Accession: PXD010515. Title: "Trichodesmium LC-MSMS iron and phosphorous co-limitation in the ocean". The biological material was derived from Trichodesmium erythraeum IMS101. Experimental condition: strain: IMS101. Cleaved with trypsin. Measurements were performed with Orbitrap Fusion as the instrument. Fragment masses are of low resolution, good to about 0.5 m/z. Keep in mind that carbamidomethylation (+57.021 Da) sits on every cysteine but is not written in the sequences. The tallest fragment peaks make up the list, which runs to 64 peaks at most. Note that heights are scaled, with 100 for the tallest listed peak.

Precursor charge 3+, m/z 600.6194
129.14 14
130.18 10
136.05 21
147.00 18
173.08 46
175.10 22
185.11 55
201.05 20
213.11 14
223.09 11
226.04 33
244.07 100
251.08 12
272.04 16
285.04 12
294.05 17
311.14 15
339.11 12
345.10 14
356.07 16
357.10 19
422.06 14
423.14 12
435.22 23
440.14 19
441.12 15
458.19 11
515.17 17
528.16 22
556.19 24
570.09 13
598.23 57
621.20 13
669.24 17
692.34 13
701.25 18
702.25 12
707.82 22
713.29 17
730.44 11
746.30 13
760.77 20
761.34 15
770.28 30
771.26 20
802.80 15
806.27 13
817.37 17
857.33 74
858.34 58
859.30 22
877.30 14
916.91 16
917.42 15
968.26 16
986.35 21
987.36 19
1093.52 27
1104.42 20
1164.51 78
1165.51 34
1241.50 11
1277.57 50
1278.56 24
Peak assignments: y1 at 175.10 | y3 at 435.22 | y4 at 598.23 | y5 at 713.29 | y6 at 770.28 | y7 at 857.33 | y8 at 986.35 | b2 at 244.07 | b3 at 357.10 | b4 at 458.19 | b6 at 701.25 | b2-H2O at 226.04 | b3-H2O at 339.11 | b4-H2O at 440.14 | imm. Y at 136.05
Proposed sequence: ENITENLESGDYFIR
Chance of being right: 99%
Theoretical neutral mass: 1798.8374 Da
Error: -0.5 ppm
Bonds covered: 11 of 14
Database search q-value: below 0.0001
Precursor neutral mass: 1798.836 Da
Order not fixed by the main ion series: E1-N2, E5-N6, F13-I14